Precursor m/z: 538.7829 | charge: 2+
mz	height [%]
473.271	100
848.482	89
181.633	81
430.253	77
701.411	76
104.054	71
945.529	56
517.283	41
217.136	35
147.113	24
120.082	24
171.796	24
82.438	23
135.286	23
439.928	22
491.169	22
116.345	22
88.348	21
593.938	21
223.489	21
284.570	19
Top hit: MPFAISPWK (99%)
Modified residues: none
Formula: C53H77N11O11S
Theoretical neutral mass: 1075.5525 Da
Observed mass: 1075.551 Da
Ion assignments: 104.05 is Imm-M; 120.08 is Imm-F; 147.11 is y1; 430.25 is y3; 473.27 is y8^2+; 517.28 is y4; 701.41 is y6; 848.48 is y7; 945.53 is y8

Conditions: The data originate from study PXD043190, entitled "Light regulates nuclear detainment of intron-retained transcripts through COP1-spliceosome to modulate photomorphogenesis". Source organism: Arabidopsis thaliana. Conditions of this sample: genotype: DCS1 overexpression (YFP tag); treatment: immunoprecipitation bait DCS1 (YFP tag). The proteins underwent trypsin digestion. Instrument = Orbitrap Fusion; fragmentation = HCD.